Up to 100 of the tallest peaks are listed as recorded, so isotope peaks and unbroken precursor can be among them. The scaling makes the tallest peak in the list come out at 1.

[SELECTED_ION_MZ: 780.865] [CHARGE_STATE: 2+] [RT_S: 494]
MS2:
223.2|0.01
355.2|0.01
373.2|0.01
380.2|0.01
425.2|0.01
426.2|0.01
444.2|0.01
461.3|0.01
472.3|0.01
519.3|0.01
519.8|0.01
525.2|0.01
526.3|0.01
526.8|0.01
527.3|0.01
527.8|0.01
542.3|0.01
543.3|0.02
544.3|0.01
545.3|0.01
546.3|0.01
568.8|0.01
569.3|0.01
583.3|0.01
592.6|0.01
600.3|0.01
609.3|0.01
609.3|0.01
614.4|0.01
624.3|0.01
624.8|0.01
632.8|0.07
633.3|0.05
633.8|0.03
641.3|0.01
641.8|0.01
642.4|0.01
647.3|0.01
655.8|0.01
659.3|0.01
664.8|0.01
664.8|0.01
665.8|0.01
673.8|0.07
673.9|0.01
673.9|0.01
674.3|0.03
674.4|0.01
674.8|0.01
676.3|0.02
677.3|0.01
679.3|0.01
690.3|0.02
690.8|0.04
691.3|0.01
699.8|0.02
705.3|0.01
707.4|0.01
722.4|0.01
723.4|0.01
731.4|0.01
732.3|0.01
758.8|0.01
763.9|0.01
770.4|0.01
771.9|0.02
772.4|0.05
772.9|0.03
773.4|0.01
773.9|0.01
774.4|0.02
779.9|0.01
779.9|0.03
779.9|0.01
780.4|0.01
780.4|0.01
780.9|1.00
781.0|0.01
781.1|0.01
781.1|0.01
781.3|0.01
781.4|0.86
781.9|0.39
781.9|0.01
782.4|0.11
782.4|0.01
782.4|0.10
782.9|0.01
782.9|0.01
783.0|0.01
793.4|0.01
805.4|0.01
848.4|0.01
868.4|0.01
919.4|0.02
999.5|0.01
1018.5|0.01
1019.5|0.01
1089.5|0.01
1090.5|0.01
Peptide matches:
  VDEKAVNENHKDY (confidence 0.99)
Mods: none
Formula: C66H101N19O25
Monoisotopic mass: 1559.7216 Da
Intensity explained: 10%
Bonds covered: 11 of 12
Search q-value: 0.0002
Protein match: Serine/threonine-protein phosphatase 2A activator (PTPA, Q15257)
Location: 274-286
Protein's organism: Homo sapiens
Measured neutral mass: 1559.715 Da
Fragment annotation: 425.2 [y3 +KDY], 676.3 [y5 +NH], 805.4 [y6 +E], 919.4 [y7 +N], 1018.5 [y8 +V], 1089.5 [y9 +A], 609.3 [y10++ +K], 673.8 [y11++ +E], 731.4 [y12++ +D], 472.3 [b4], 543.3 [b5 +A], 642.4 [b6 +V], 999.5 [b9 +NEN], 632.8 [b11++ +HK], 659.3 [y5-NH3], 525.2 [b5-H2O], 624.3 [b6-H2O], 868.4 [b8-NH3], 444.2 [a4], 614.4 [a6], 771.9 [p-H2O++], 677.3 [y5 13C]

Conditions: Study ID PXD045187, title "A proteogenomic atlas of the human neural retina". Sample origin: Homo sapiens. Enzyme: chymotrypsin. The data come from timsTOF Pro 2. The fragment scans are low resolution (about ±0.5 m/z).